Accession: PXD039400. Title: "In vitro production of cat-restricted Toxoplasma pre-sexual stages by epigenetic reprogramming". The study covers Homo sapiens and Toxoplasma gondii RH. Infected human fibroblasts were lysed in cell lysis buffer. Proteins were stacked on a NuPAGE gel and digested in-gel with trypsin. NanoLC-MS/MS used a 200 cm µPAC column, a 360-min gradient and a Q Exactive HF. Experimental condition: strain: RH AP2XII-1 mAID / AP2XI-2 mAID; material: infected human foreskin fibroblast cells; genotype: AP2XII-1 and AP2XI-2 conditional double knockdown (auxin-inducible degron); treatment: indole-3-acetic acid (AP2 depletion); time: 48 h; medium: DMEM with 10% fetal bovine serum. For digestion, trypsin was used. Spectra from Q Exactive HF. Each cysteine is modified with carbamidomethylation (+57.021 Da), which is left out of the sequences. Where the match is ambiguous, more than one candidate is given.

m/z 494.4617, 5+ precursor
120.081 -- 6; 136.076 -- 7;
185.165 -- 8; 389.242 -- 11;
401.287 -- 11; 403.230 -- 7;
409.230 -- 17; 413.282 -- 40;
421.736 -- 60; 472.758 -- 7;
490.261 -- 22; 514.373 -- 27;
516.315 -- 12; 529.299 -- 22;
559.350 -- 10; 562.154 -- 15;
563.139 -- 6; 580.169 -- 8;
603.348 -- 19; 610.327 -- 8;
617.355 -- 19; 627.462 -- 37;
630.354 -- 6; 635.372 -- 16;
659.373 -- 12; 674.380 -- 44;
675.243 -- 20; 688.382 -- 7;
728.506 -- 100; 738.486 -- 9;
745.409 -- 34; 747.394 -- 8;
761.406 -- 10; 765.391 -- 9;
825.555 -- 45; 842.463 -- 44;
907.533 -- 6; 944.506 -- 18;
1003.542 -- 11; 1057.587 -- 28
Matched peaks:
  389.242 y3+
  559.350 y5+
  674.380 y6+
  610.327 b5+
  136.076 Imm-Y
Best candidate: VPHYIPISAHHEWNLDGLLEK
Confidence: tentative, 60%
Close rivals: nothing close
Neutral mass: 2467.272 Da
Probably co-isolated: YPTLLLLR, 2+, precursor 494.81. Ions: y3+ 401.287, y4+ 514.373, y6+ 728.506, y7+ 825.555